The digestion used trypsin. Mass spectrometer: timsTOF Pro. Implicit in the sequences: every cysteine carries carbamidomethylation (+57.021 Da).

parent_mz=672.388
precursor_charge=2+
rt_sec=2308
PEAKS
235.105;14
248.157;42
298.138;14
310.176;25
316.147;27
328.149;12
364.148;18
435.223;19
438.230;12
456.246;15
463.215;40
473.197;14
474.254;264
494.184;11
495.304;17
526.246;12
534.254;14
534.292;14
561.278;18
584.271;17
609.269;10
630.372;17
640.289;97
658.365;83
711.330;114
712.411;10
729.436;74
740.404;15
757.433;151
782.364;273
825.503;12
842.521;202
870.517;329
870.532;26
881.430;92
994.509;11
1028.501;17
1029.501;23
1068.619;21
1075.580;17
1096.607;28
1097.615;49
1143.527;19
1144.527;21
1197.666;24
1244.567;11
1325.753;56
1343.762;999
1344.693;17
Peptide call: RLPAGYVIPETK
Reliability: very strong
Bonds covered: 6 of 11 | From protein: Desmocollin-2-like (LOC113121061, A0A6P6RN25) | Neutral mass: 1342.761 Da | Stretches of unproven order: R1-G5, P9-E10
Ions assigned: 248.157 y2, 328.149 internal-PET, 456.246 y4-H2O, 474.254 y4, 495.304 b5, 630.372 a6, 658.365 b6, 729.436 a7, 740.404 b7-NH3, 757.433 b7, 842.521 a8, 870.517 b8, 1068.619 a10, 1096.607 b10, 1197.666 b11, 1343.762 prec